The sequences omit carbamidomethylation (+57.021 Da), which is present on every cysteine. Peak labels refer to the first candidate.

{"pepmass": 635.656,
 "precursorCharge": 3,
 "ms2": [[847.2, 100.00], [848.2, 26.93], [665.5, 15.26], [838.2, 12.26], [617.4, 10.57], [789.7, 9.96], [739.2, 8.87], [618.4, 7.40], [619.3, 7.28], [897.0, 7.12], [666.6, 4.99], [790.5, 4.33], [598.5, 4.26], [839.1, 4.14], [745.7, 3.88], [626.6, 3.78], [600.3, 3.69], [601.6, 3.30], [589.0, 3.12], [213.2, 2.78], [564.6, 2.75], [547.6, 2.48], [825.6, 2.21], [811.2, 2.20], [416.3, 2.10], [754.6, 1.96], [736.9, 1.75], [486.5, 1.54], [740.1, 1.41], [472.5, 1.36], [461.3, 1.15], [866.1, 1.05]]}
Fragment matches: 847.2 = y15^2, 665.5 = y12^2, 838.2 = y15-H2O^2, 789.7 = y14^2, 739.2 = y13^2, 598.5 = b11^2, 745.7 = b13^2, 213.2 = b2, 416.3 = y4
Suggested sequence: LVDTFPGQSIDFFGALR, carrying a sodium ion in place of a proton (+21.982 Da) at an undetermined site
Probability correct: 40%
Also possible: something unlisted, 60%

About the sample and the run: The sample is from Populus tremula x Populus alba. Experimental condition: strain: INRA 717-1B4; material: leaf; extract: chitin bead affinity pull-down, SDS-PAGE gel slice in-gel tryptic digest. Digest: trypsin. Acquired on LTQ Orbitrap Velos. Fragments were measured at unit resolution, so match them within 0.5 m/z.